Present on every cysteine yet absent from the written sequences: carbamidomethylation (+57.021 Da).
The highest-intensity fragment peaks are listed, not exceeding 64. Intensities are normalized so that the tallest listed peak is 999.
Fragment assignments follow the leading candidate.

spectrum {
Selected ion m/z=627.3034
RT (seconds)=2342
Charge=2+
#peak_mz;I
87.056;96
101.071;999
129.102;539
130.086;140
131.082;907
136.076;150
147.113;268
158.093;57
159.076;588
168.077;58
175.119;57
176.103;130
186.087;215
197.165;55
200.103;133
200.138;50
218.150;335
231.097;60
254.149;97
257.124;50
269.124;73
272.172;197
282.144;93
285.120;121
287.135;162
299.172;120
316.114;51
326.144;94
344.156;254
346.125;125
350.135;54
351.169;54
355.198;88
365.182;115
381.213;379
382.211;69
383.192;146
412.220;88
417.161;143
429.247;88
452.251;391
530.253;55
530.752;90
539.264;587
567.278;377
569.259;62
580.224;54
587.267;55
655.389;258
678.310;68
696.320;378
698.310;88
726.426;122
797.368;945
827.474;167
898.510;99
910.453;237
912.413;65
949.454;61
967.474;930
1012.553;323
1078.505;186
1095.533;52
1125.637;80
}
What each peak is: y1 at 147.113 | y2 at 218.150 | y3 at 381.213 | y4 at 452.251 | y5 at 567.278 | y6 at 696.320 | y7 at 797.368 | y8 at 910.453 | y9 at 967.474 | y10 at 1095.533 | b2 at 159.076 | b3 at 287.135 | b4 at 344.156 | y1-H2O at 129.102 | y1-NH3 at 130.086 | y2-H2O at 200.138 | y6-H2O at 678.310 | y9-H2O at 949.454 | y10-NH3 at 1078.505 | y10-H2O(2+) at 539.264 | b3-H2O at 269.124 | b4-H2O at 326.144 | a2 at 131.082 | internal QG-CO at 158.093 | internal QG at 186.087 | internal AQ at 200.103 | internal TE at 231.097 | internal AQG at 257.124 | internal QGL at 299.172 | internal EDA at 316.114 | internal TED at 346.125 | internal DAY at 350.135 | internal TEDA at 417.161 | Imm-Q at 101.071 | Imm-Y at 136.076
Interpretation: SAQGLTEDAYAK
Chance of being right: 0.99
Modifications: none
Precursor error: -1.0 ppm
Cleavages seen: 10 of 11
Protein: Putative polysaccharide biosynthesis protein (PBR_2418, D8DUL9)
Position in protein: 440-451
Protein's organism: Segatella baroniae
Residues the ladder does not order: S1-A2

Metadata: Material from Segatella baroniae B14 was analysed. Conditions of this sample: strain: B14; material: cells; medium: M2-B. Proteins were proteolysed with trypsin. How were the spectra acquired? On Q Exactive HF, using HCD.